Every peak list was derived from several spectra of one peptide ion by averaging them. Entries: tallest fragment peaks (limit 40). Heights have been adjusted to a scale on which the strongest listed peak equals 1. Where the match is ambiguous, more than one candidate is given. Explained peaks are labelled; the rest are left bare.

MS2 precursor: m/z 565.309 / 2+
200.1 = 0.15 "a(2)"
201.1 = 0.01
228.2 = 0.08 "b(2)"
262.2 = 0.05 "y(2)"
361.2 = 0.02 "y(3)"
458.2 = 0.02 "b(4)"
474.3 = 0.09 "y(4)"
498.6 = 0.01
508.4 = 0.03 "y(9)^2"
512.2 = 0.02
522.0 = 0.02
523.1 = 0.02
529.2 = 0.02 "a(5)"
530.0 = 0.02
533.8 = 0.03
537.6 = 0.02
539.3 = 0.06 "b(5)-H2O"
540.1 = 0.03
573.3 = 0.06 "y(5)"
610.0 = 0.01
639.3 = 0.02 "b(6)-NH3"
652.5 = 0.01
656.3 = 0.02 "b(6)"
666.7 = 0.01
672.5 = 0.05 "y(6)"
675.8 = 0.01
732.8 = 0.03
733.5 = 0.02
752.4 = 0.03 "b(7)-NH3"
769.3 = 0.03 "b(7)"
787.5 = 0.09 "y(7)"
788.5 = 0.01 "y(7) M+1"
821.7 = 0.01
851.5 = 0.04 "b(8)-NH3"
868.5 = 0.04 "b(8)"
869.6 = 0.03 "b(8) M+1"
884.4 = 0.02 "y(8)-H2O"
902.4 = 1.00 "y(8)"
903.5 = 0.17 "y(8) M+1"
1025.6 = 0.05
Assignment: NIDDVVLVDK
Match confidence: 0.99
Alternative assignments: none
Calculated mass: 1128.6027 Da
Explained intensity: 86%
Bonds covered: 8 of 9

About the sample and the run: Source species: Schizosaccharomyces pombe. Fragmentation was done with CID. The fragment scans are low resolution (about ±0.5 m/z).